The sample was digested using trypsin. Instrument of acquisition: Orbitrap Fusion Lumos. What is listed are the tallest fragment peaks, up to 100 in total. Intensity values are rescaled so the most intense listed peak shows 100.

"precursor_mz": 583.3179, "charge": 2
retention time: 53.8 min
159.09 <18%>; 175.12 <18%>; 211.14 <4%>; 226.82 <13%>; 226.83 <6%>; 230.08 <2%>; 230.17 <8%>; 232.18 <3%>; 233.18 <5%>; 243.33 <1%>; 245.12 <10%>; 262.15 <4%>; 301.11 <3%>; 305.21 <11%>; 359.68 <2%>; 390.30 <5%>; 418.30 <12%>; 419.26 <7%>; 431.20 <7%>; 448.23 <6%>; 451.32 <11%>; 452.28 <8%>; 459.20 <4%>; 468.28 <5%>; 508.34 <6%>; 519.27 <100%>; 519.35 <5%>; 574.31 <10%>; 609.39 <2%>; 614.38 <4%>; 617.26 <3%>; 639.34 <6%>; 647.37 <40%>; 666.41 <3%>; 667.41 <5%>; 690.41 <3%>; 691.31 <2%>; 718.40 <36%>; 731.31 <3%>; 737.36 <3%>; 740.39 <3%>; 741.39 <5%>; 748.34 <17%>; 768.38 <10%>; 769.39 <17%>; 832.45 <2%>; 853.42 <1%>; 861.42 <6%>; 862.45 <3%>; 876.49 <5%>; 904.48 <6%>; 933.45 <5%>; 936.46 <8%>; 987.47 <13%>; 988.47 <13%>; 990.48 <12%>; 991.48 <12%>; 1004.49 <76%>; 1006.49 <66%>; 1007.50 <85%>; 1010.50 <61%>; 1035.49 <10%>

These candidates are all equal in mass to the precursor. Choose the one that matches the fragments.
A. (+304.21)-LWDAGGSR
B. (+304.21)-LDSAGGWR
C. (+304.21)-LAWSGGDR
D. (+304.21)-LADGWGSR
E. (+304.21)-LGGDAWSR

The answer is E. b and y ions with a match: 5 for A, 3 for B, 4 for C, 5 for D and 10 for E.

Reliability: 99%
What each peak is: immonium W (159.09); y1 (175.12); int. GGD (230.08); y2-17 (245.12); y2 (262.15); int. GGDA (301.11); tag ion (305.21); a1 (390.30); b1 (418.30); y3-17 (431.20); y3 (448.23); y4 (519.27); parent-18^2 (574.31); y5-17 (617.26); b4 (647.37); a5 (690.41); y6 (691.31); b5 (718.40); y7-17 (731.31); y7 (748.34); a6 (876.49); b6 (904.48)
Looks chimeric with: (+304.21)-YNGEPLTGTGK(+304.21), charge 3, m/z 582.33; its peaks: y1 (451.32); y2 (508.34); y3 (609.39); b3 (639.34); y4 (666.41); b4 (768.38)